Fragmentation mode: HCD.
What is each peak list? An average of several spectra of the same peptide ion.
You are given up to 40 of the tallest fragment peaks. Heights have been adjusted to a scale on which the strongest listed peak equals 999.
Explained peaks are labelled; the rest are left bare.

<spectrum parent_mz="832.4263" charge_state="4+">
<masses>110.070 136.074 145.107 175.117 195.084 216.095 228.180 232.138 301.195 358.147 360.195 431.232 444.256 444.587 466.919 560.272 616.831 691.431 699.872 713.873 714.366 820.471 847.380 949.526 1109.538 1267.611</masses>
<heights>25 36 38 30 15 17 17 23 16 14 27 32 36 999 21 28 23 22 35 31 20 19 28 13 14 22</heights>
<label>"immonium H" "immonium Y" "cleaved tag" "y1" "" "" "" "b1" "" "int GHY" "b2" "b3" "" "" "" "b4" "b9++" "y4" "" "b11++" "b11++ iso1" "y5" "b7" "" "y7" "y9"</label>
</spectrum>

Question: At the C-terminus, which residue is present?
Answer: That is arginine (R).

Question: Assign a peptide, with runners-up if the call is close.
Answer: (itraq4)-SQAETGEIK(itraq4)GHYLNATAGTC(cam)EEMIK(itraq4)R
Estimated confidence: 99%

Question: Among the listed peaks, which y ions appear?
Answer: y1, y4, y5, y7 and y9.

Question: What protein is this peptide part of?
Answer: Ribulose bisphosphate carboxylase large chain (rbcL, O03042), residues 228 to 253.

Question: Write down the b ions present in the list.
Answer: b1, b2, b3, b4, b7, b9 and b11.